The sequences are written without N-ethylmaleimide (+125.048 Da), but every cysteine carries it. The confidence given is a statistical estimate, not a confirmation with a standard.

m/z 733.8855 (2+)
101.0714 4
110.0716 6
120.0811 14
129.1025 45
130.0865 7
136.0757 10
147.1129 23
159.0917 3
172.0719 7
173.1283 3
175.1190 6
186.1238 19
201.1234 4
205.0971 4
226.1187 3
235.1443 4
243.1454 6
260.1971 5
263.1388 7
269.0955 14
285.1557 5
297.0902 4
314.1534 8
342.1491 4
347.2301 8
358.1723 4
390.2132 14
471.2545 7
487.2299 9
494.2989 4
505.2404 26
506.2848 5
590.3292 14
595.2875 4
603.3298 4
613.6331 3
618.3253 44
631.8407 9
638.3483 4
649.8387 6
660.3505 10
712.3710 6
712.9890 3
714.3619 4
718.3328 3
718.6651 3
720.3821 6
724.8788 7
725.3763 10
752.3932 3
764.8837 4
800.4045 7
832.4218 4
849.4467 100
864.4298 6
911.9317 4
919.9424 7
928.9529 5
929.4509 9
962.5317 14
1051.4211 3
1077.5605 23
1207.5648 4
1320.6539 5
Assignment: FGGKDIPNGSFSIK
Assignment confidence: very strong
Modifications: none; Molecular formula: C67H103N17O20; Calculated mass: 1465.7565 Da; Precursor mass error: -0.1 ppm; Backbone bonds with an ion: 12 of 13; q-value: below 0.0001; Precursor neutral mass: 1465.756 Da; Order taken from the database: G9-S10
Assignments: {"147.1129": "y1 +K", "260.1971": "y2 +I", "347.2301": "y3 +S", "494.2989": "y4 +F", "638.3483": "y6 +GS", "752.3932": "y7 +N", "849.4467": "y8 +P", "962.5317": "y9 +I", "1077.5605": "y10 +D", "603.3298": "y11²⁺ +K", "631.8407": "y12²⁺ +G", "660.3505": "y13²⁺ +G", "205.0971": "b2 +FG", "390.2132": "b4 +GK", "505.2404": "b5 +D", "618.3253": "b6 +I", "1207.5648": "b12", "1320.6539": "b13 +I", "129.1025": "y1-H2O", "130.0865": "y1-NH3", "832.4218": "y8-NH3", "487.2299": "b5-H2O", "595.2875": "b12-H2O²⁺", "590.3292": "a6", "724.8788": "precursor-H2O²⁺", "725.3763": "precursor-NH3²⁺", "172.0719": "internal-NG", "173.1283": "internal-SI-CO", "186.1238": "internal-GK", "201.1234": "internal-SI", "243.1454": "internal-GGK", "358.1723": "internal-GGKD", "120.0811": "F immonium"}

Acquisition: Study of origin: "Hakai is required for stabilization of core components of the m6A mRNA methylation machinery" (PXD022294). Sample: Drosophila melanogaster. Peptides were produced with trypsin as the protease. Precursors were fragmented using HCD; instrument: Q Exactive Plus.